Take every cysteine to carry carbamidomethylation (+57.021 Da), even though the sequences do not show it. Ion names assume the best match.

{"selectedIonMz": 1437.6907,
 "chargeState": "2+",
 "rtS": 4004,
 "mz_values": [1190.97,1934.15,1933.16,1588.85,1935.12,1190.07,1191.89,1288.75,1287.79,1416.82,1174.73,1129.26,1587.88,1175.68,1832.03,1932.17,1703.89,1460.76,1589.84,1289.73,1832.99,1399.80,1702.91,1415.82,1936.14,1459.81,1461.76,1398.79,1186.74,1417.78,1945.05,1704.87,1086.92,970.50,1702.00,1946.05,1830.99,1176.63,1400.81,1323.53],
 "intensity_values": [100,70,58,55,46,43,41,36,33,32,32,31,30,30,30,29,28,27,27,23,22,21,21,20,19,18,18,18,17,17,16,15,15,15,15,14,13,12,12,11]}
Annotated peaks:
  970.50 y10
  1174.73 y12
  1415.82 y14
  1587.88 y16
  1702.91 y17
  1830.99 y18
  1459.81 b15
  1398.79 y14-NH3
  1945.05 b20-NH3
  1287.79 y13 or b13
  1946.05 b20-NH3+i
Peptide call: VMSADDAAGLIKDGDQIGFGGFTGSGYPK
Probability: 90%
Mods: none | Monoisotopic mass: 2873.3542 Da | Error: +4.4 ppm | Share of listed intensity explained: 20% | Bond coverage: 6 of 28 | Measured neutral mass: 2873.367 Da | Stretches of unproven order: V1-I11, G14-D15, Q16-I17, G18-F19, G20-K29

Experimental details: This sample is of Cutibacterium granulosum DSM 20700 origin. Proteins were cut into peptides with trypsin. Fragmentation was carried out by CID, with Orbitrap Fusion Lumos as the instrument. Fragment tolerance: 0.5 m/z.